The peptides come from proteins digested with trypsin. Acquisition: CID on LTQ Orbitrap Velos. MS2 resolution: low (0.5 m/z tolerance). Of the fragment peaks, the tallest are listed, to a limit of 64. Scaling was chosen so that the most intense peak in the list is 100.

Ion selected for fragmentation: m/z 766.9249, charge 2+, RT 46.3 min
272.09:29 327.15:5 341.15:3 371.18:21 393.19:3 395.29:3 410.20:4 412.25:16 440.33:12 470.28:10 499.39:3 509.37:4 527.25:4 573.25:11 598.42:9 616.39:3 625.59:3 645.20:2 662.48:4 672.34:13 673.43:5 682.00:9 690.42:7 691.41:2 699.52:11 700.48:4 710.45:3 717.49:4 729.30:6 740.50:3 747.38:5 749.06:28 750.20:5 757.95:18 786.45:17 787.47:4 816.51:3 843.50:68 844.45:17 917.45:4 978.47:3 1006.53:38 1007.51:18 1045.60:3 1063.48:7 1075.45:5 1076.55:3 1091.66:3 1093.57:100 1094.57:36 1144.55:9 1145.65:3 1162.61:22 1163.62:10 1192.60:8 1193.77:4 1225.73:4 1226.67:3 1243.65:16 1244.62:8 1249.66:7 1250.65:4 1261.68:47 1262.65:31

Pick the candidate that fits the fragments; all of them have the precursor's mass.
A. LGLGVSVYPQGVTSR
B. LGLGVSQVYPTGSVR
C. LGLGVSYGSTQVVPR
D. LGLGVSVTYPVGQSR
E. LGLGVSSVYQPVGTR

C fits best.

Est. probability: 99%
Peak assignments: 272.09 (y(2)) | 341.15 (b(4)) | 371.18 (y(3)) | 412.25 (a(5)) | 440.33 (b(5)) | 470.28 (y(4)) | 499.39 (a(6)) | 509.37 (b(6)-H2O) | 527.25 (b(6)) | 598.42 (y(5)) | 662.48 (a(7)) | 672.34 (b(7)-H2O) | 673.43 (b(7)-H2O isotope) | 682.00 (y(13)^2+) | 690.42 (b(7)) | 691.41 (b(7) isotope) | 699.52 (y(6)) | 700.48 (y(6) isotope) | 710.45 (y(14)^2+) | 729.30 (b(8)-H2O) | 747.38 (b(8)) | 757.95 (precursor-H2O^2+) | 786.45 (y(7)) | 787.47 (y(7) isotope) | 816.51 (b(9)-H2O) | 843.50 (y(8)) | 844.45 (y(8) isotope) | 917.45 (b(10)-H2O) | 1006.53 (y(9)) | 1007.51 (y(9) isotope) | 1045.60 (b(11)-H2O) | 1063.48 (b(11)) | 1093.57 (y(10)) | 1094.57 (y(10) isotope) | 1144.55 (b(12)-H2O) | 1162.61 (b(12)) | 1163.62 (b(12) isotope) | 1192.60 (y(11)) | 1193.77 (y(11) isotope) | 1243.65 (b(13)-H2O) | 1249.66 (y(12)) | 1250.65 (y(12) isotope) | 1261.68 (b(13)) | 1262.65 (b(13) isotope)